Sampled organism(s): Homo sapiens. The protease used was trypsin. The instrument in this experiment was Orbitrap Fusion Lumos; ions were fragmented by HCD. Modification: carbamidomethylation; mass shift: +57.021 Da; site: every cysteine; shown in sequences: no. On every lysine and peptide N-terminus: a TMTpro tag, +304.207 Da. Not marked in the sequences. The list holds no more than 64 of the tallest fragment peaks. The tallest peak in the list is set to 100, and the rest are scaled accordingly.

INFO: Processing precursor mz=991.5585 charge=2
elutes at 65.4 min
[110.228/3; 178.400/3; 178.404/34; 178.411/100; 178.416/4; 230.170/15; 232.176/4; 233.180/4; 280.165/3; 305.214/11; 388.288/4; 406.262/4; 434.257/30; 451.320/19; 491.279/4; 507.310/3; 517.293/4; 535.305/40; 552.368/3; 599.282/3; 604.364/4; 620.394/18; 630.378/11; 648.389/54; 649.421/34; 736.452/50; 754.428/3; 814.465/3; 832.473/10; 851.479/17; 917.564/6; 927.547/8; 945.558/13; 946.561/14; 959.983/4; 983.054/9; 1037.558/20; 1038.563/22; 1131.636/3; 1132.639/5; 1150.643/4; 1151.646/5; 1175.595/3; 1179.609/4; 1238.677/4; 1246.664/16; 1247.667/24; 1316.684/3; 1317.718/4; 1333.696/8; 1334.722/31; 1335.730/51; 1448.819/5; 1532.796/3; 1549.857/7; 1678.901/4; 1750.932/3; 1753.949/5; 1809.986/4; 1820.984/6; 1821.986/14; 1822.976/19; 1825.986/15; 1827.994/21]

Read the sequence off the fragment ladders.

Precursor m/z 991.5585, charge 2+, neutral mass 1981.102 Da.

y ions, from the C-terminus, starting at water plus a proton (19.018):
y1 451.320: +432.302 = K(+304.21)
y2 552.368: +101.048 = T
y3 649.421: +97.053 = P
y4 736.452: +87.031 = S
y5 851.479: +115.027 = D
y6 1037.558: +186.079 = W
y7 1150.643: +113.085 = L/I
y9 1334.722: +184.079 = a gap that fits P + S (order open)
Subtracting the last y ion from MH+: 647.39 = a gap, left open

b ladder (N-terminus first), start = proton (1.007):
b1 434.257: +433.250 = E with the terminal +304.21
b2 535.305: +101.048 = T
b3 648.389: +113.084 = L/I
b5 832.473: +184.084 = a gap that fits P + S (order open)
b6 945.558: +113.085 = L/I
b7 1131.636: +186.078 = W
b8 1246.664: +115.028 = D
b9 1333.696: +87.032 = S
What remains between the final b ion and the whole peptide (MH+, less water)? 630.40 = a gap, left open

Reading, N- to C-terminus: ETL(184.084 Da)LWDSPTK (unresolved stretches are given as masses). Each L may be isoleucine.

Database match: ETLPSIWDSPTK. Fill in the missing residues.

- PS: calculated 184.085, observed 184.084
The whole peptide comes to 1981.102 Da, against 1981.102 measured.

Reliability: 0.99
Peaks accounted for: 305.214 -> cleaved tag | 406.262 -> a1 | 434.257 -> b1 | 451.320 -> y1 | 507.310 -> a2 | 517.293 -> b2-H2O | 535.305 -> b2 | 552.368 -> y2 | 599.282 -> internal PSIWD | 620.394 -> a3 | 630.378 -> b3-H2O | 648.389 -> b3 | 649.421 -> y3 | 736.452 -> y4 | 814.465 -> b5-H2O | 832.473 -> b5 | 851.479 -> y5 | 917.564 -> a6 | 927.547 -> b6-H2O | 945.558 -> b6 | 946.561 -> b6 iso1 | 983.054 -> p-NH3++ | 1037.558 -> y6 | 1038.563 -> y6 iso1 | 1131.636 -> b7 | 1132.639 -> y7-H2O | 1150.643 -> y7 | 1151.646 -> y7 iso1 | 1246.664 -> b8 | 1247.667 -> b8 iso1 | 1333.696 -> b9 | 1334.722 -> y9 | 1335.730 -> y9 iso1